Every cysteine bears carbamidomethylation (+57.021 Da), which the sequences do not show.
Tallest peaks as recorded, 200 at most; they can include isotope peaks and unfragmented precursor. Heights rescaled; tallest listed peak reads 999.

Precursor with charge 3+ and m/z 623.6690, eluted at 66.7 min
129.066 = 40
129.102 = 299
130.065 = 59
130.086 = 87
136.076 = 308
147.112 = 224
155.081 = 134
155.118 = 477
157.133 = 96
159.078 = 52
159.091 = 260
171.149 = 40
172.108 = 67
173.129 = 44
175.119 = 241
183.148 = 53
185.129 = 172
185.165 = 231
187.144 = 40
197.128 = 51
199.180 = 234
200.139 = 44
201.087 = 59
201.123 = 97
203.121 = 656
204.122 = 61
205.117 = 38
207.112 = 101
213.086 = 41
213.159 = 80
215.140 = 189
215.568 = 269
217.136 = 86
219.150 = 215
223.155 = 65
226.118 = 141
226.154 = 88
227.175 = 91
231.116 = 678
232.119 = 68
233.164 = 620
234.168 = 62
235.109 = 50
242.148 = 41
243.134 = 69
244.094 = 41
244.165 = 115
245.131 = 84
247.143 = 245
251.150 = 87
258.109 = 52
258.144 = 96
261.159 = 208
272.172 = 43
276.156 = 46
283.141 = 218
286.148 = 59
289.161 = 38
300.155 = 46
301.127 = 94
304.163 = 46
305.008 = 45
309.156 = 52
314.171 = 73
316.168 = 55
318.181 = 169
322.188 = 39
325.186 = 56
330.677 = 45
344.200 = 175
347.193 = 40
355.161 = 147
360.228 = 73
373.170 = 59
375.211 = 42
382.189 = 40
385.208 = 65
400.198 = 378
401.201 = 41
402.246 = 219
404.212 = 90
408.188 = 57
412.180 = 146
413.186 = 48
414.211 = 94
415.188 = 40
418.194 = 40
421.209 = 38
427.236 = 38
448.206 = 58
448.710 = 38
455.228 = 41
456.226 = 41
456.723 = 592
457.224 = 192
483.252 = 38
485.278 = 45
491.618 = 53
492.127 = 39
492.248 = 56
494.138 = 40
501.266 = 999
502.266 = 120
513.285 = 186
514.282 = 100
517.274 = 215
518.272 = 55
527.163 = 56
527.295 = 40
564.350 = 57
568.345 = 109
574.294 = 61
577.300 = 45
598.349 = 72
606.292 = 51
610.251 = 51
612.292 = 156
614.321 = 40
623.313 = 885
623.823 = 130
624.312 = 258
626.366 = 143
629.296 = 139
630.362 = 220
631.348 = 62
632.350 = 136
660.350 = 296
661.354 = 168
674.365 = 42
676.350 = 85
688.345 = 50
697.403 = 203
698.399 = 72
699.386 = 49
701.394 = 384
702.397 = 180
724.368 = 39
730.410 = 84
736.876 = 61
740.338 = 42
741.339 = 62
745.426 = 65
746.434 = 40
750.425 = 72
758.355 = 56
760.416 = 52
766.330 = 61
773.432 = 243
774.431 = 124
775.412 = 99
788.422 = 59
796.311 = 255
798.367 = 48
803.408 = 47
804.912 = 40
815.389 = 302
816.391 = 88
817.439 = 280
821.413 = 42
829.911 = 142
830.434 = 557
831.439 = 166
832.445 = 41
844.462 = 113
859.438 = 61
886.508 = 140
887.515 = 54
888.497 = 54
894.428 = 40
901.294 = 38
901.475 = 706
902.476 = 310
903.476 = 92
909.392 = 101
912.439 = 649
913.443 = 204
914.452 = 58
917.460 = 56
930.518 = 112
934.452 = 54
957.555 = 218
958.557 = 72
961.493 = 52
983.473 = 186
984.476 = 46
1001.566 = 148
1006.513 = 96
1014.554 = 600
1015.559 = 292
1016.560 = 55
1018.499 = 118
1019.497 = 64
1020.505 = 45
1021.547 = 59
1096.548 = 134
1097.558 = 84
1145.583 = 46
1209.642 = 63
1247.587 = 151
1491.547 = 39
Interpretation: FIVYHILAPGQEPGAEK, probability 99%
PTMs: none
Molecular formula: C88H133N21O24
Calculated monoisotopic mass: 1867.9832 Da
Mass error: +1.0 ppm
Cleavages seen: 13 of 16
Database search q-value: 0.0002
Neutral mass: 1867.985 Da
Residues whose order the peaks leave open: F1-I2, Y4-H5, Q11-E12
Assignments:
501.266,y5
912.439,y9
233.164,a2
456.723,y9^2
400.198,internal VYH
136.076,imm Y
815.389,y8
129.102,y1-H2O
660.350,b5
773.432,b6
147.112,y1
957.555,b8
283.141,internal PGQ
261.159,b2
913.443,y9 iso1
457.224,y9^2 iso1
983.473,y10
661.354,b5 iso1
612.292,y6-H2O
355.161,internal QEP
412.180,internal PGQE
226.118,internal APG
886.508,b7
632.350,a5
1096.548,y11
774.431,b6 iso1
502.266,y5 iso1
258.144,y2-H2O
414.211,internal YHI
404.212,y4
816.391,y8 iso1
130.086,y1-NH3
676.350,b12-NH3^2
1097.558,y11 iso1
360.228,b3
958.557,b8 iso1
1209.642,y12
234.168,a2 iso1
741.339,y7-NH3
130.065,y2-NH3^2
788.422,b15-H2O^2
914.452,y9 iso2
448.206,y9-NH3^2
758.355,y7
492.248,y10^2
887.515,b7 iso1
258.109,internal GAE
413.186,internal PGQE iso1
798.367,y8-NH3
984.476,y10 iso1
276.156,y2
330.677,b5^2
401.201,internal VYH iso1
804.912,y15^2
347.193,y3
527.295,internal YHIL
894.428,y9-H2O
448.710,y9-NH3^2 iso1
483.252,y5-H2O

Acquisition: The peptides come from proteins digested with trypsin. Run on Q Exactive HF-X, fragmented with HCD.